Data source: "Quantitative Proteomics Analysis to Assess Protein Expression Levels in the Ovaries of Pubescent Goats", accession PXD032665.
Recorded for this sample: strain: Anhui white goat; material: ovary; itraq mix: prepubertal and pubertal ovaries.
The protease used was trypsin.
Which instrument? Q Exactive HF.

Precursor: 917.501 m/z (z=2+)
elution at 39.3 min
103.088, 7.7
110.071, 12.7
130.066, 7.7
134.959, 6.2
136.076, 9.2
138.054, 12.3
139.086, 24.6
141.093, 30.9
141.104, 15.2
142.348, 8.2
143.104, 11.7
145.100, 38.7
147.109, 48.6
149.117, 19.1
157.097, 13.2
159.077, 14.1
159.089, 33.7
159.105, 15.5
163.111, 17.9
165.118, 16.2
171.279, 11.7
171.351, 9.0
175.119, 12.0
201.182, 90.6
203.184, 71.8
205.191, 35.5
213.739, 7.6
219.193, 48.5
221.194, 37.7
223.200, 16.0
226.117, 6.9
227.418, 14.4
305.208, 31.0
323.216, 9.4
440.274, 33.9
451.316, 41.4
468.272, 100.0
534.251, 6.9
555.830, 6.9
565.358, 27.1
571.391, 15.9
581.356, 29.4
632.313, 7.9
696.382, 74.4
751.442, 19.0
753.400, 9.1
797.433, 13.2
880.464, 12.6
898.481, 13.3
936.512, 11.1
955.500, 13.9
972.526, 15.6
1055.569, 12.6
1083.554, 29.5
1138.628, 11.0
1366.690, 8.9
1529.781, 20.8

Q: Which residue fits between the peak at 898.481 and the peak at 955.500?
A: That is a gap of 57.019, so it matches glycine (G) (residue mass 57.021).

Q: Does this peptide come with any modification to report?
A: Yes, it carries an iTRAQ 8-plex tag on the N-terminus and an iTRAQ 8-plex tag on K10.

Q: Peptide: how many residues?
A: Residues: 10.

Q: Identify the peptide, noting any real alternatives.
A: {"(itraq8)-YLDTTGQWNK(itraq8)": "99%"}

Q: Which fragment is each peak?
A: 136.076 (Y immonium) | 159.089 (W immonium) | 305.208 (tag ion) | 440.274 (a1) | 451.316 (y1) | 468.272 (b1) | 565.358 (y2) | 581.356 (b2) | 696.382 (b3) | 751.442 (y3) | 797.433 (b4) | 880.464 (b5-H2O) | 898.481 (b5) | 936.512 (y5) | 955.500 (b6) | 1083.554 (b7)

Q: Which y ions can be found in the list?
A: y1, y2, y3 and y5.

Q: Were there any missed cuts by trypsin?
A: Missed sites: 0.